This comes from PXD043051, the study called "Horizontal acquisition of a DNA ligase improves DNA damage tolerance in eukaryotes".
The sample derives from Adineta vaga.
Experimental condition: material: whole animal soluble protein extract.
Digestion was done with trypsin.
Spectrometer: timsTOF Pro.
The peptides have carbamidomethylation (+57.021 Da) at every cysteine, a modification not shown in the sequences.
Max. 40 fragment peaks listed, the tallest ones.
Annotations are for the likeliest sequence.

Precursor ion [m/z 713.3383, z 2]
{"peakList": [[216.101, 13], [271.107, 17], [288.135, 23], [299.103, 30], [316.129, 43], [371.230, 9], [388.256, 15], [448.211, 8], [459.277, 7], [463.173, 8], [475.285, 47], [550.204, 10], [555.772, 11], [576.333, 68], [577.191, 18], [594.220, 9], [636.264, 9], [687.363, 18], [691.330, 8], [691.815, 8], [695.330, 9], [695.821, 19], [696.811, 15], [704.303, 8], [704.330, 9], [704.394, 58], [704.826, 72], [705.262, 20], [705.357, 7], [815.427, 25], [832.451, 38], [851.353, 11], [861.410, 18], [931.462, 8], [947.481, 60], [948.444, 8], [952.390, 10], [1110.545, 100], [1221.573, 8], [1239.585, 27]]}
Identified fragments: 288.135 [a2]; 316.129 [b2]; 371.230 [y3-NH3]; 388.256 [y3]; 475.285 [y4]; 555.772 [y9++]; 576.333 [y5]; 594.220 [b4]; 687.363 [y6-NH3]; 704.330 [p-H2O++]; 704.394 [y6]; 704.826 [p-NH3++]; 815.427 [y7-NH3]; 832.451 [y7]; 947.481 [y8]; 1110.545 [y9]; 1221.573 [y10-H2O]; 1239.585 [y10]
Peptide: WEYDQQTSQLK (confidence 99%)
Modifications: none
Chemical formula: C63H92N16O22
Monoisotopic mass: 1424.6572 Da
Explained intensity: 70%
Bond coverage: 8 of 10
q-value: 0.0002
Termini: one end was not made by the enzyme